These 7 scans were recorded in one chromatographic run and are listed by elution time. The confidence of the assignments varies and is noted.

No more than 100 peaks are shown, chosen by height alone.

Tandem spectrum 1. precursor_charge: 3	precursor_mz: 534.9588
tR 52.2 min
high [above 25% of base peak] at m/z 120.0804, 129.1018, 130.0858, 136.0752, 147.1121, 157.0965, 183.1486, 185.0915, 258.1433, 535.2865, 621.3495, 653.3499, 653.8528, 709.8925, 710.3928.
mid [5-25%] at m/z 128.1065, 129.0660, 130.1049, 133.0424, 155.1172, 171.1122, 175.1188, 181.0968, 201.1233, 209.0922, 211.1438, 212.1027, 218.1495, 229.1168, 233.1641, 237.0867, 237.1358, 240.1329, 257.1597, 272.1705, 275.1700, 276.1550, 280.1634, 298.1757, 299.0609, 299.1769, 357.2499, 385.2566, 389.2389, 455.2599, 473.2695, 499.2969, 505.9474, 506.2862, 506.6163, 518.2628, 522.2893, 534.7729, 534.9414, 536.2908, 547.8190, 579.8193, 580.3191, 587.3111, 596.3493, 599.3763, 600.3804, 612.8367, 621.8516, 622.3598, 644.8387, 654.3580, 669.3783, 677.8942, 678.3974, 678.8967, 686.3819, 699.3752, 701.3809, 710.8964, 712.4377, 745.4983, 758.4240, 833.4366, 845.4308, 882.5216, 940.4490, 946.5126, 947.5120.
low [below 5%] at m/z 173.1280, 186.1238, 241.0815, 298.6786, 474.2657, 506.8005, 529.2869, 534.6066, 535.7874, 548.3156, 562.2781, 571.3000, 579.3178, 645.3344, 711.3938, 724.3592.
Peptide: SPLFMGK(cam)VVNPTQK (toss-up, 55%) / SPLFM(cam)GKVVNPTQK (long shot, 20%)
The fragments leave the site open.
Interpreted peaks for the leading candidate: y1-H2O = 129.1018, a2 = 157.0965, y1 = 147.1121, y11^2 = 653.3499, y1-NH3 = 130.0858, b2 = 185.0915, imm. F = 120.0804, internal PL-CO = 183.1486, y11^2 13C = 653.8528, y12^2 = 709.8925, y12^2 13C = 710.3928, y2-NH3 = 258.1433, internal PL = 211.1438, y13^3 = 505.9474, y4 = 473.2695, y13^3 13C = 506.2862, y12^2 13C2 = 710.8964, y10^2 = 579.8193, b3 = 298.1757, b3-H2O = 280.1634, y2 = 275.1700, y13^2 = 758.4240, y5 = 587.3111, y13^3 13C2 = 506.6163, y11^2 13C2 = 654.3580, y2-H2O = 257.1597, y10^2 13C = 580.3191, y11-NH3^2 = 644.8387, internal NP = 212.1027, y4^2 = 237.1358, y1-H2O 13C = 130.1049, y6 = 686.3819, y12-NH3^2 = 701.3809, y4-H2O = 455.2599, b3 13C = 299.1769, y12^2 13C3 = 711.3938, parent-NH3^3 = 529.2869, y10-NH3^2 = 571.3000, y11-NH3^2 13C = 645.3344

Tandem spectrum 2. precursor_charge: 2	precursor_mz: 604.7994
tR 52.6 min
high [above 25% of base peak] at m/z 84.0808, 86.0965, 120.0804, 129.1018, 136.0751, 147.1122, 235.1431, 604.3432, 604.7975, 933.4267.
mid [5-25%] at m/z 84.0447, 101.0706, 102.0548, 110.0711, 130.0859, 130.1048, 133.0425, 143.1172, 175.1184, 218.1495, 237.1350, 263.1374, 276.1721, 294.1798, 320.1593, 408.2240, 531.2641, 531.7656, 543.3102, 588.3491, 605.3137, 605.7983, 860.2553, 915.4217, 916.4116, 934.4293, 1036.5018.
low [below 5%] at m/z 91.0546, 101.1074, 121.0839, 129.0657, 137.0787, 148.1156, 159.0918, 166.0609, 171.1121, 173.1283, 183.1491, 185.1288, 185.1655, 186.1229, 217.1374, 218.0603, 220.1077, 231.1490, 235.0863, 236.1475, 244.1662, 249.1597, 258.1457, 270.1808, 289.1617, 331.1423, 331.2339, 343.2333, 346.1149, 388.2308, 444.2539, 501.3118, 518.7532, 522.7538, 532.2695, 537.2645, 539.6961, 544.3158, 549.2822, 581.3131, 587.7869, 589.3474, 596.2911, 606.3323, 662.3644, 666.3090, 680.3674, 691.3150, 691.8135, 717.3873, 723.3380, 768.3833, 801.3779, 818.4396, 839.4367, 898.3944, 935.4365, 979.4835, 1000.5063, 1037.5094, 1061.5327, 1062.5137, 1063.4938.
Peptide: FKD(-h2o)LGEENFK (very likely, 85%)
Bond coverage: 8 of 9
Interpreted peaks: y1-H2O = 129.1018, imm. F = 120.0804, imm. K-NH3 = 84.0808, y8 = 933.4267, y1 = 147.1122, imm. L/I = 86.0965, parent^2 = 604.7975, y9^2 = 531.2641, y1-NH3 = 130.0859, y8 13C = 934.4293, y9^2 13C = 531.7656, y2 = 294.1798, imm. E-H2O = 84.0447, y3 = 408.2240, imm. E = 102.0548, b2 = 276.1721, b8 = 915.4217, y8-NH3 = 916.4116, y1-H2O 13C = 130.1048, y4 = 537.2645, y9 = 1061.5327, imm. F 13C = 121.0839, y9^2 13C2 = 532.2695, b7 = 801.3779, y9-NH3^2 = 522.7538, y8 13C2 = 935.4365, parent-NH3^2 = 596.2911, y5 = 666.3090, y1 13C = 148.1156, imm. K = 101.1074, b8-NH3 = 898.3944, y6 = 723.3380

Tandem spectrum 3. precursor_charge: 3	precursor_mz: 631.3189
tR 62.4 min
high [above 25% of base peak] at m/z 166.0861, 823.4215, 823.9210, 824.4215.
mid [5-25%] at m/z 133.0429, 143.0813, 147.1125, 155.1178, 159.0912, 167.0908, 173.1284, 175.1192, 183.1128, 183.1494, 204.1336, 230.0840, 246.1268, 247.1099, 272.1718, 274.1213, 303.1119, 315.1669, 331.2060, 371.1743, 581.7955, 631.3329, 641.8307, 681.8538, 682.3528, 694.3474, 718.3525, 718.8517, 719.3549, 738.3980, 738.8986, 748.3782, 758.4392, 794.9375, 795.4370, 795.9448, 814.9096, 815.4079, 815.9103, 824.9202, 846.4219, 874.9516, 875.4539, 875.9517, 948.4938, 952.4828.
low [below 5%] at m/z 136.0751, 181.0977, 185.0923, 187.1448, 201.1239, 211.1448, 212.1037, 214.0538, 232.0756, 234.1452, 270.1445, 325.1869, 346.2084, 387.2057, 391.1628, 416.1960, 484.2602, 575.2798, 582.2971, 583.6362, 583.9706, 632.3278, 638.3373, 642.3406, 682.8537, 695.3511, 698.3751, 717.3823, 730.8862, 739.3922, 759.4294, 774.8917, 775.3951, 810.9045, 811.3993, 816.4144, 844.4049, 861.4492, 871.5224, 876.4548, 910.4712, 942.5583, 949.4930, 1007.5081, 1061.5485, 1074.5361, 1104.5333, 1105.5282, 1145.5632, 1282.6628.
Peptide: not identified

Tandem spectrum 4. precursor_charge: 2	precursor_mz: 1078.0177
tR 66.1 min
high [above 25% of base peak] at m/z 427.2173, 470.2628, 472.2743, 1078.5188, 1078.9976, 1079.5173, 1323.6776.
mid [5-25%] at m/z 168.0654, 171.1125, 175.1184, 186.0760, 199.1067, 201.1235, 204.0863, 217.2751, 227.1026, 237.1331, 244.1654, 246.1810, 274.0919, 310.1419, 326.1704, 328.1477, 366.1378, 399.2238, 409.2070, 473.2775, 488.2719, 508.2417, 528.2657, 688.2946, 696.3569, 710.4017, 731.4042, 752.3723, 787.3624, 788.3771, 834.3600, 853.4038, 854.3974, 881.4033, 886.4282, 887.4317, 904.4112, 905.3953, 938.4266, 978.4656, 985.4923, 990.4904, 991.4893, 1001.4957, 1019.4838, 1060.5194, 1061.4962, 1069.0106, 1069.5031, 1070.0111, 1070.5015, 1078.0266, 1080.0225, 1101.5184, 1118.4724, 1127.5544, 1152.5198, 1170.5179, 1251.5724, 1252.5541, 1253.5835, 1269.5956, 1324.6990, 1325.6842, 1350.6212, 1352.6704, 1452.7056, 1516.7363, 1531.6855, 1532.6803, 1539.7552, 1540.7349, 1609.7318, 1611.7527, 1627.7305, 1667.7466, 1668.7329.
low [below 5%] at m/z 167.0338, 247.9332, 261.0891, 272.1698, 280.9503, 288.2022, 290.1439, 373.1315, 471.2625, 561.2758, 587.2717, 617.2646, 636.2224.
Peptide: TPEVTC(cam)VVVDVSH(ox)EDPEVK (long shot, 15%) / TPEVTC(cam)VVVDVSHEDP(ox)EVK (long shot, 15%)
The fragments leave the site open.
Interpreted peaks for the leading candidate: y4 = 472.2743, b4 = 427.2173, b3 = 328.1477, b8 = 886.4282, b7 = 787.3624, internal PEV = 326.1704, y2 = 246.1810, y4 13C = 473.2775, b2 = 199.1067, a4 = 399.2238, parent-H2O^2 13C = 1069.5031, y10-H2O = 1152.5198, b8 13C = 887.4317, y8-H2O = 938.4266, b9 = 985.4923, b5 = 528.2657, y11-H2O = 1251.5724, y10 = 1170.5179, y14 = 1627.7305, y14-H2O = 1609.7318, a2 = 171.1125, b6 = 688.2946, b4-H2O = 409.2070, parent-H2O^2 = 1069.0106, y11 = 1269.5956, y11-NH3 = 1252.5541, parent-H2O^2 13C2 = 1070.0111, b3-H2O = 310.1419

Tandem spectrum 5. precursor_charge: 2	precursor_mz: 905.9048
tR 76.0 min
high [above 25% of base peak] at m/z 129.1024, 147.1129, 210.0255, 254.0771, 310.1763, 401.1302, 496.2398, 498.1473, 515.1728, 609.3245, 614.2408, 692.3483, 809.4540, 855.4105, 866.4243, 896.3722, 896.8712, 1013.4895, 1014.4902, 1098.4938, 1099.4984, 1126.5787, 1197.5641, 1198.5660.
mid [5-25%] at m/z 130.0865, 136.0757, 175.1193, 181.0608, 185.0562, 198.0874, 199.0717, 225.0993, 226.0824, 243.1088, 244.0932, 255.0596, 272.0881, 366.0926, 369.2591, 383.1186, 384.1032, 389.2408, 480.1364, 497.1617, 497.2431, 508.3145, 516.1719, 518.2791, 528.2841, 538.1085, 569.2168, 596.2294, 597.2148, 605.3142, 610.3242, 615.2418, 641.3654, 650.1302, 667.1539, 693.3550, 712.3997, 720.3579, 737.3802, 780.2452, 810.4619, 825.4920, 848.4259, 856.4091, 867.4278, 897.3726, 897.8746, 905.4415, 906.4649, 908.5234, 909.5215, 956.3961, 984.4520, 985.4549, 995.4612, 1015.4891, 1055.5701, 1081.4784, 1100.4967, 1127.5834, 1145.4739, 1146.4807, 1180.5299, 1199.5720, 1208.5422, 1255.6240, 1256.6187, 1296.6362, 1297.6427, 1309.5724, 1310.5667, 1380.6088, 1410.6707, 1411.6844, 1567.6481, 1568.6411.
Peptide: no reliable match

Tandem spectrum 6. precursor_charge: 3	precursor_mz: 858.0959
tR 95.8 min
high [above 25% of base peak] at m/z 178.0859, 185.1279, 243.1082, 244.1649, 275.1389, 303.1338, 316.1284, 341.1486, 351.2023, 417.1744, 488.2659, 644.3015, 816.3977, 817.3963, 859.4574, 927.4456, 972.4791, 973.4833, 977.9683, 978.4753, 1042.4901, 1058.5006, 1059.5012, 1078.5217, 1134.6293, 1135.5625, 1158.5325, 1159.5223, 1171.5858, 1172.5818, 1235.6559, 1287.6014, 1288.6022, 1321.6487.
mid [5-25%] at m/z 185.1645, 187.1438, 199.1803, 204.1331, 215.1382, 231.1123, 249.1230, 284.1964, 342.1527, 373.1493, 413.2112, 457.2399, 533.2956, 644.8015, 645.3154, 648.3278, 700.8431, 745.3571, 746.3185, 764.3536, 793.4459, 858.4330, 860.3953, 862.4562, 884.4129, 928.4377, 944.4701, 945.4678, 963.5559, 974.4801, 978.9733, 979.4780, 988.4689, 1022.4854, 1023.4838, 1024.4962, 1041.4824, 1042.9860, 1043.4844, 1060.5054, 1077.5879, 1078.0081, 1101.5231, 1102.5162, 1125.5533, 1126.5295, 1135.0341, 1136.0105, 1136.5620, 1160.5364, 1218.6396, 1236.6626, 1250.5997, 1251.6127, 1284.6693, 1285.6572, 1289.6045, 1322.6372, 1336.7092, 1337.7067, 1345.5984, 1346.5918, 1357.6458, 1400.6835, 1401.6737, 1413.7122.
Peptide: (+26)-SM(ox)GGKEDLIWELLNQAQEHFGK (likely, 70%)
Interpreted peaks: y9 = 1058.5006, y7 = 816.3977, y9 13C = 1059.5012, y10 = 1171.5858, b5-H2O^2 = 243.1082, y8-NH3 = 927.4456, y4 = 488.2659, y7 13C = 817.3963, y3 = 351.2023, y10 13C = 1172.5818, y8 = 944.4701, y11 = 1284.6693, y9-NH3 = 1041.4824, y8 13C = 945.4678, y6 = 745.3571, y2 = 204.1331, y9 13C2 = 1060.5054, b8 = 860.3953, y12 = 1413.7122

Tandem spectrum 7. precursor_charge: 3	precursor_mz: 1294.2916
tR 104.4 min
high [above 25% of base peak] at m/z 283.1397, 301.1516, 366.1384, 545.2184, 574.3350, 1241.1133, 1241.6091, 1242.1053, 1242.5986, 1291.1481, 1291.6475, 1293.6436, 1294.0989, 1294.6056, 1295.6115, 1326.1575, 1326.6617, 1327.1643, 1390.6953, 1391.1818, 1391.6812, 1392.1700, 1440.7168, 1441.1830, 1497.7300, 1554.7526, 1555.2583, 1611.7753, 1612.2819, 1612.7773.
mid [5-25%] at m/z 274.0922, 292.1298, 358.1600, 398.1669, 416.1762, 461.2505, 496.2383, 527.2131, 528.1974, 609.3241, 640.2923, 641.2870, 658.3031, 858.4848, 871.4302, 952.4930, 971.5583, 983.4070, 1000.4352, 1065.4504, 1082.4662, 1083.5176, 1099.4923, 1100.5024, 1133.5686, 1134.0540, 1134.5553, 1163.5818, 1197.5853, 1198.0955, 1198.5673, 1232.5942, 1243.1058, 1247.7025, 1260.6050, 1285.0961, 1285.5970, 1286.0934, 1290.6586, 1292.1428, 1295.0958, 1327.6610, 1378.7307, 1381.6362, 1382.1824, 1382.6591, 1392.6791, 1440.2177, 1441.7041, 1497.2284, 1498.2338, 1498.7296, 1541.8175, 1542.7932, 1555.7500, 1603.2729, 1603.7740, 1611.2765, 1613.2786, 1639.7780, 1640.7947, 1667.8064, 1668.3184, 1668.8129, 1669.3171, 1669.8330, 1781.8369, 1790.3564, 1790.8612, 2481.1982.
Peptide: NSVDELNNNVEAVSQTSSSSFQYMYLLK(carb)DLWQK (long shot, 35%)
Interpreted peaks: b5 = 545.2184, y24^2 = 1441.1830, b3-H2O = 283.1397, y4 = 574.3350, b3 = 301.1516, y23-H2O^2 = 1382.6591, b10-NH3 = 1082.4662, b4 = 416.1762, b9-NH3 = 983.4070, b5-H2O = 527.2131, y3 = 461.2505, y19^2 = 1198.5673, b6 = 658.3031, b10 13C = 1100.5024, b10 = 1099.4923, b13-NH3 = 1381.6362, b9 = 1000.4352, internal DEL = 358.1600, b6-H2O = 640.2923, y30-H2O^2 = 1781.8369, b4-H2O = 398.1669, b5-NH3 = 528.1974

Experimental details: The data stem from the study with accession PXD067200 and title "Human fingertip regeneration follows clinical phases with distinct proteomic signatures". The sample is from Homo sapiens. Sample conditions: material: wound fluid; clinical group: fingertip amputation wound; treatment: silicone finger cap. Digestion was done with trypsin. Which instrument? Q Exactive HF.